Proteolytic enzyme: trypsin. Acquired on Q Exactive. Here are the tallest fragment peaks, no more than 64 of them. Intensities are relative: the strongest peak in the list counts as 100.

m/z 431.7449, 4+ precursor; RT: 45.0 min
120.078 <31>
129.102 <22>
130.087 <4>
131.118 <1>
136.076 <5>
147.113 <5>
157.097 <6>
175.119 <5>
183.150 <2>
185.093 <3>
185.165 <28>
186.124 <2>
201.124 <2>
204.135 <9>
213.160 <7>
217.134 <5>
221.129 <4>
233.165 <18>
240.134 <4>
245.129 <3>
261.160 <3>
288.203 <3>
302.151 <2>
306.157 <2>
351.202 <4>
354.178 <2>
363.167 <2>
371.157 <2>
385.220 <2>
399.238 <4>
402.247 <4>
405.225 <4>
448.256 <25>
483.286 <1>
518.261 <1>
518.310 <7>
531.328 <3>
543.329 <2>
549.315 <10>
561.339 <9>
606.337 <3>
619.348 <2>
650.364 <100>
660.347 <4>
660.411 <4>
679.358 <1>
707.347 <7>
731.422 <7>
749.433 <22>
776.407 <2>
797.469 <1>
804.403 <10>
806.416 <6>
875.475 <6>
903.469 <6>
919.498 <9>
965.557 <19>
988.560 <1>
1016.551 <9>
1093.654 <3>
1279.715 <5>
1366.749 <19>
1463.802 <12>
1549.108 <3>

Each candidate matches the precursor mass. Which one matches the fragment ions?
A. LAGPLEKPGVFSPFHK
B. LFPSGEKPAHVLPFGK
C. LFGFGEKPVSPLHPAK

The answer is B, LFPSGEKPAHVLPFGK. The b and y ion matches total 1 for A, 15 for B and 4 for C.

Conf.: high
Ion assignments:
* 147.113 = y1 +K
* 204.135 = y2 +G
* 351.202 = y3 +F
* 448.256 = y4 +P
* 561.339 = y5 +L
* 660.411 = y6 +V
* 797.469 = y7 +H
* 399.238 = y7++
* 965.557 = y9 +PA
* 483.286 = y9++
* 1093.654 = y10 +K
* 1279.715 = y12 +GE
* 1366.749 = y13 +S
* 1463.802 = y14 +P
* 261.160 = b2 +LF
* 129.102 = y1-H2O
* 130.087 = y1-NH3
* 186.124 = y2-H2O
* 233.165 = a2
* 302.151 = internal PFG
* 306.157 = internal PAH
* 371.157 = internal PSGE
* 405.225 = internal PAHV
* 518.310 = internal PAHVL
Apparently also in the isolation window: IVTFNIR, charge 2, m/z 431.76; its peaks: y1 175.119, b2 213.160, y2 288.203, y3 402.247, y4 549.315, y5 650.364, y6 749.433